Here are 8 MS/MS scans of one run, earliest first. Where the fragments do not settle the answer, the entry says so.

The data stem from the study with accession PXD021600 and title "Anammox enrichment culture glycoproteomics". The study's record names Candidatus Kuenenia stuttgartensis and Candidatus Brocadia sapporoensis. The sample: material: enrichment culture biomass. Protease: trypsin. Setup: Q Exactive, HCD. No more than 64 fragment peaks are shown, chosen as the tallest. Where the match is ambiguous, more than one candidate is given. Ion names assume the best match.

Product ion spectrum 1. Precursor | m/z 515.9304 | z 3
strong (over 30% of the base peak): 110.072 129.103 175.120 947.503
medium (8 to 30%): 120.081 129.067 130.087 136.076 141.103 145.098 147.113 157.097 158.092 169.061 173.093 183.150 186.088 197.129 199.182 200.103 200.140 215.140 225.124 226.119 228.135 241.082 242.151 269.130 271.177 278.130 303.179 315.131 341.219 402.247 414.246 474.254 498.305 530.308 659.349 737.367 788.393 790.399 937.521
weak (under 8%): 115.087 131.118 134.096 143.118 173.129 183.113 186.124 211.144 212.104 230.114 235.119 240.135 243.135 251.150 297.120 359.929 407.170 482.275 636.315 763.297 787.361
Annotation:
175.12  y1
278.13  y2
407.17  y3
636.32  y5
737.37  y6
947.50  y8
474.25  y8++
157.10  b2
158.09  y1-NH3
129.10  a2
297.12  int(GQE-H2O)
315.13  int(GQE)
Hits:
1. VGQEGQPLTTKECR (0.99)
Modifications: none
Theoretical neutral mass: 1544.7617 Da
Cleavages seen: 7 of 13

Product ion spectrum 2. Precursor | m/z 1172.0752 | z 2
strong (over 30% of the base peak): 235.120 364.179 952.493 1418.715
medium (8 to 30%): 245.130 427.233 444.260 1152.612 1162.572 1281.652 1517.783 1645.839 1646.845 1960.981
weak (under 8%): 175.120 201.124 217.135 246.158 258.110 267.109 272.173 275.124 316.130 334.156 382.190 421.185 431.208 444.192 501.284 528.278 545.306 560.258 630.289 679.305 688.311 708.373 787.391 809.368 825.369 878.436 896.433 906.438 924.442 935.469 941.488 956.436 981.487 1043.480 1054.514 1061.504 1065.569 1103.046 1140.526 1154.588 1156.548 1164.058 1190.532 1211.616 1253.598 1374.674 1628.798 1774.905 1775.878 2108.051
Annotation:
175.12  y1
246.16  y2
825.37  y7
924.44  y8
245.13  b2
431.21  b3
560.26  b4
1418.72  b11
1517.78  b12
906.44  y8-H2O
217.14  a2
1162.57  parent-H2O++
Hits:
1. MLWEKYQPEGRVSAFC[Carbamidomethyl]NAR with an M+1 precursor (0.75)
2. something else (0.25)

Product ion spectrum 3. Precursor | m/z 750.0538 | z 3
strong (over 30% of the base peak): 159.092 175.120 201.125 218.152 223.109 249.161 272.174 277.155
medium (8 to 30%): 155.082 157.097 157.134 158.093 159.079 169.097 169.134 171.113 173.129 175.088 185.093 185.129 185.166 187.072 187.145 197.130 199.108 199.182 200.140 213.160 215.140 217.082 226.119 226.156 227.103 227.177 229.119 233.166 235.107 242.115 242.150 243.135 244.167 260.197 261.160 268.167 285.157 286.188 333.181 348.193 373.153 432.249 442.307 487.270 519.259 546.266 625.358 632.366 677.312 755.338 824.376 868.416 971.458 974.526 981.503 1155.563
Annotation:
218.15  y2
333.18  y3
432.25  y4
632.37  y6
277.16  b2
348.19  b3
868.42  b8
200.14  y2-H2O
201.13  y2-NH3
249.16  a2
285.16  int(AVN)
Hits:
1. YIAVNYSGDKEDFLTVVDAK with an M+1 precursor (0.80)
2. something else (0.20)

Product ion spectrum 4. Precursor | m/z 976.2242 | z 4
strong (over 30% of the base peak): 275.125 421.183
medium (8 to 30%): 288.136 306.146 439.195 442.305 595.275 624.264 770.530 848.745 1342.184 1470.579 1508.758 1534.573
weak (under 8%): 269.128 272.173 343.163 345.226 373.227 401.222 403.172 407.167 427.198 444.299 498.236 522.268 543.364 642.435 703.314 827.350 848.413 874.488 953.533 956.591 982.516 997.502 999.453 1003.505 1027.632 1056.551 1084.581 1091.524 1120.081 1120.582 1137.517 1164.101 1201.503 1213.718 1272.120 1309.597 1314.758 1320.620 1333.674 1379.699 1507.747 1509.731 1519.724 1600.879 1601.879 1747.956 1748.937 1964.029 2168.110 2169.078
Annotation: none made
Hits: no peptide assigned

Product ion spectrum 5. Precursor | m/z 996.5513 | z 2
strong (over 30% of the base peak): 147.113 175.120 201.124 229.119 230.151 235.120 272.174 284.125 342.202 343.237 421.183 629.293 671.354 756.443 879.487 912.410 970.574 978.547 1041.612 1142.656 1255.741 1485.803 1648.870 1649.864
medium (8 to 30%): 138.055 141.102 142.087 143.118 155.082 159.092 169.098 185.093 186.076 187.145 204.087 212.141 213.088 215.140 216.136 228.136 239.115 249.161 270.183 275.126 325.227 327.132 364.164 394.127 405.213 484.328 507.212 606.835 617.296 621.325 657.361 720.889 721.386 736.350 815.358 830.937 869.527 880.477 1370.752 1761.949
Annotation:
175.12  y1
484.33  y4
756.44  y7
869.53  y8
970.57  y9
1041.61  y10
1142.66  y11
1255.74  y12
1370.75  y13
1485.80  y14
1648.87  y15
1761.95  y16
230.15  b2
343.24  b3
621.33  b5
736.35  b6
212.14  b2-H2O
325.23  b3-H2O
394.13  int(YDD)
507.21  int(IYDD)
1649.86  y15 isotope
Hits:
1. TKIYDDITATIGNTPLVR with an M+1 precursor (0.99)
Modifications: none
Theoretical neutral mass: 1990.0735 Da
Cleavages seen: 12 of 17
Organism: Kuenenia stuttgartiensis

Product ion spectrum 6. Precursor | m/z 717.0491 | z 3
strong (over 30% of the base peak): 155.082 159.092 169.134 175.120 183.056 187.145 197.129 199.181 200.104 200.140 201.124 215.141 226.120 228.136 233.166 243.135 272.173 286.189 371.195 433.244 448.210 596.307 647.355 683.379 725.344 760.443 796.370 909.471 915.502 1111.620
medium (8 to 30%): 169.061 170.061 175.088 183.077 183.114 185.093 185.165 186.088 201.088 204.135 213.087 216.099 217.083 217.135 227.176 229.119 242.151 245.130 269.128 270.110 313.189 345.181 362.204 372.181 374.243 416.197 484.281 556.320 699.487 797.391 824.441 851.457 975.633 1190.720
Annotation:
362.20  y3
433.24  y4
596.31  y5
725.34  y6
909.47  y8
200.10  b2
313.19  b3
683.38  b6
345.18  y3-NH3
183.08  b2-NH3
Hits:
1. AQIQELIINSEIAEYAQSK with an M+1 precursor (0.98)
Modifications: none
Theoretical neutral mass: 2147.1110 Da
Cleavages seen: 8 of 18

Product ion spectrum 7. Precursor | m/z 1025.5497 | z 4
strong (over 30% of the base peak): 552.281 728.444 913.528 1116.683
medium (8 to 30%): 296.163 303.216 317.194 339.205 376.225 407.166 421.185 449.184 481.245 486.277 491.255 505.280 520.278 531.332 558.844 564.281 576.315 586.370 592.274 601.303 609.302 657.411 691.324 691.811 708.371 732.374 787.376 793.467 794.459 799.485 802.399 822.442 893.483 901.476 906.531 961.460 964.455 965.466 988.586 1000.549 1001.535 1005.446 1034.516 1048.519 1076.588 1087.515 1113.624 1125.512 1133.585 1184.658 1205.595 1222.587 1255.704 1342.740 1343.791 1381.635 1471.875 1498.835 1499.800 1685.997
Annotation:
303.22  y2
531.33  y4
793.47  y6
906.53  y7
1116.68  y9
558.84  y9++
1343.79  y11
1471.88  y12
1184.66  y30+++
449.18  b3
787.38  b6
421.19  a3
339.21  int(PQI)
376.23  int(IYV)
486.28  int(PQIF)
491.26  int(YVLD)
601.30  int(PQIFD)
Hits:
1. FDWPQIFDGEQFKGELAQLYNVQNLPLIYVLDRK with an M+2 precursor (0.80)
2. something else (0.20)

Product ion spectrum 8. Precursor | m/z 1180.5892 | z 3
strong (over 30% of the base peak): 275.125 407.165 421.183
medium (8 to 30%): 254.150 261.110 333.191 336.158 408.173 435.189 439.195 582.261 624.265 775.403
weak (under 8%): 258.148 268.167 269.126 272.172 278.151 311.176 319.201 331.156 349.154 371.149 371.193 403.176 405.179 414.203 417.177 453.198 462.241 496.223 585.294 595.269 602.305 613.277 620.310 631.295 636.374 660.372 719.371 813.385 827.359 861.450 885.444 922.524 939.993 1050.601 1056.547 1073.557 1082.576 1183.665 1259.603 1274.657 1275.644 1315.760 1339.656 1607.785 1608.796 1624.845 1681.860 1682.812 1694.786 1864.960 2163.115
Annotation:
922.52  y8
1050.60  y9
2163.12  y21
1339.66  y26++
462.24  b5
620.31  b7
719.37  b8
861.45  b10
1073.56  y21-NH3++
602.31  b7-H2O
Hits:
1. FGVSASAVAAMPVGMPMAGAGAAVEEEKTSFDVILK with an M+1 precursor (0.60)
2. something else (0.40)